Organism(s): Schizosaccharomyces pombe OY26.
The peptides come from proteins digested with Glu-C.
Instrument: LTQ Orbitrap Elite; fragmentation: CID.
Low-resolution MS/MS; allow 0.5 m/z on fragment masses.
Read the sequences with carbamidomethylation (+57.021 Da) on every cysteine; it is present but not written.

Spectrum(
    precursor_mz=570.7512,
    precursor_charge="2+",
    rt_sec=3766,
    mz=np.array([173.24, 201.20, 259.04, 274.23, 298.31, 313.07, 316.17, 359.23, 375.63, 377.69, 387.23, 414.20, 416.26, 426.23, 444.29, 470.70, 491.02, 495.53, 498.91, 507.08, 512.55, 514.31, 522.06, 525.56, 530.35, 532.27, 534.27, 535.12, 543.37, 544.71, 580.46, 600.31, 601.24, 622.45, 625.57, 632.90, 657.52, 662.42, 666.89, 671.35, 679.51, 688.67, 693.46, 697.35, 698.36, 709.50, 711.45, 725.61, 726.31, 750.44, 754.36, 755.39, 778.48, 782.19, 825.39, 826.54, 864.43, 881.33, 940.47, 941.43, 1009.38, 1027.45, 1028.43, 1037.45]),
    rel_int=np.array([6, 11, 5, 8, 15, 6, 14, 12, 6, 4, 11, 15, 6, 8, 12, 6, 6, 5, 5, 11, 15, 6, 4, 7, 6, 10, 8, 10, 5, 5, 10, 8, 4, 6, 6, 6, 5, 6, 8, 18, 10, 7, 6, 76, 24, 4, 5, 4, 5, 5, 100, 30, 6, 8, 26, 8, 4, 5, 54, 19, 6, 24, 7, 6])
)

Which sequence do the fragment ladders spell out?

Converting the precursor at m/z 570.7512 (2+) to neutral mass gives 1139.488 Da.

y series read C-terminus first; origin at water plus a proton (19.018):
y(n) 414.20: +395.18 = a gap, left open
y(n) 600.31: +186.11 = W
y(n) 697.35: +97.04 = P
y(n) 754.36: +57.01 = G
y(n) 825.39: +71.03 = A
y(n) 940.47: +115.08 = D
y(n) 1027.45: +86.98 = S
From the end of the y ladder to the whole peptide (MH+): 113.05 = L/I

b fragments, read from the N-terminus, starting with one proton (1.007):
b2 201.20: +200.19 = a gap that may be A + E, or L/I + S, or T + V (this step gives no order)
b3 316.17: +114.97 = D
b4 387.23: +71.06 = A
b5 444.29: +57.06 = G
b(n) 864.43: +420.14 = a gap, left open
Difference between MH+ less water and the last b ion: 258.05 = perhaps E + E

Given the precursor mass, the b ion at 864.43 and the y ion at 414.20 break bonds that are 137.13 apart: H

What the steps support is LSDAGPWH(258.05 Da); they leave the rest open. L stands for leucine or isoleucine, which have the same mass.

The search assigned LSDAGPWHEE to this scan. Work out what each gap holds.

The gap of 258.05 is EE, calculated 258.085.
The whole peptide comes to 1139.488 Da, against 1139.488 measured.

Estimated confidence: secure
Ion assignments: 754.36 (y6), 697.35 (y5), 940.47 (y8), 755.39 (y6 isotope), 825.39 (y7), 698.36 (y5 isotope), 1027.45 (y9), 941.43 (y8 isotope), 298.31 (b3-H2O), 414.20 (y3), 316.17 (b3), 444.29 (b5), 359.23 (a4), 387.23 (b4), 201.20 (b2), 826.54 (y7 isotope), 426.23 (b5-H2O), 600.31 (y4), 1028.43 (y9 isotope), 416.26 (a5), 470.70 (y8 2+), 1009.38 (y9-H2O), 173.24 (a2), 514.31 (y9 2+), 259.04 (y2-H2O), 864.43 (b8), 377.69 (y6 2+), 601.24 (y4 isotope), 709.50 (b7-H2O)